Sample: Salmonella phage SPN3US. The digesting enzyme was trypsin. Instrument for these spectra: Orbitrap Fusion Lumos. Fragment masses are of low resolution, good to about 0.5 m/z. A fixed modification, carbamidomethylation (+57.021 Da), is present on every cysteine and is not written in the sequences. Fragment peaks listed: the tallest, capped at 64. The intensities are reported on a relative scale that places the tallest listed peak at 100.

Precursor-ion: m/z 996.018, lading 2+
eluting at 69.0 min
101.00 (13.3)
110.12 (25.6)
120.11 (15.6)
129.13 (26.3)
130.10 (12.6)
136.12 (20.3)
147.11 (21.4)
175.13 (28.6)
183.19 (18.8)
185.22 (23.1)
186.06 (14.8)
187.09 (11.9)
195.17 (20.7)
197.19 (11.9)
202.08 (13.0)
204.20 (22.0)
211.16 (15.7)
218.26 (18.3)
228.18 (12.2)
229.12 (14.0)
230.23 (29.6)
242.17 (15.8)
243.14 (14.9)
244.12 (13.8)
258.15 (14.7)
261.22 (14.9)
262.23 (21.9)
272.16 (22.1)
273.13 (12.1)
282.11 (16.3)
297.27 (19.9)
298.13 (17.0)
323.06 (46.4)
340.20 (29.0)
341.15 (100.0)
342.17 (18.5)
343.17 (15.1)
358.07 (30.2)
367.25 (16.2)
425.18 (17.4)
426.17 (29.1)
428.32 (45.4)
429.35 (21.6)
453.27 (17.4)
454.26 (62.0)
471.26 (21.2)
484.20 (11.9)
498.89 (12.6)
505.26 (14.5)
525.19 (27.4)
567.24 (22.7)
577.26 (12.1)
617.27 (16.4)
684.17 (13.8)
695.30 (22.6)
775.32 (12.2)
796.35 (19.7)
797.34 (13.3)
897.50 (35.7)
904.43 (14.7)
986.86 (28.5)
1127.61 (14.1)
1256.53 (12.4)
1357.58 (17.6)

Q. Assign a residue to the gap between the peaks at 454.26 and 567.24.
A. The step is 112.98; leucine or isoleucine (L/I) has residue mass 113.08 and matches it.

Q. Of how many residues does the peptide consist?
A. 18 residues in total.

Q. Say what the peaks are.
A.
341.15	y3
454.26	y4
323.06	y3-H2O
897.50	y9
358.07	b3
230.23	b2
340.20	b3-H2O
986.86	precursor-H2O 2+
129.13	y1-H2O
110.12	imm. H
567.24	y5
695.30	y7
204.20	y2
147.11	y1
471.26	b4
136.12	imm. Y
796.35	y8
1357.58	y13
453.27	b4-H2O
617.27	b5-NH3
1127.61	y11
101.00	a1
202.08	a2
498.89	y10 2+
1256.53	y12

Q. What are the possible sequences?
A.
1. QTQLYTEMVTTGAIIHGK	very high, 99%

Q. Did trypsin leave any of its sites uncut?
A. No missed cleavages.

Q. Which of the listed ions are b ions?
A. b2, b3 and b4.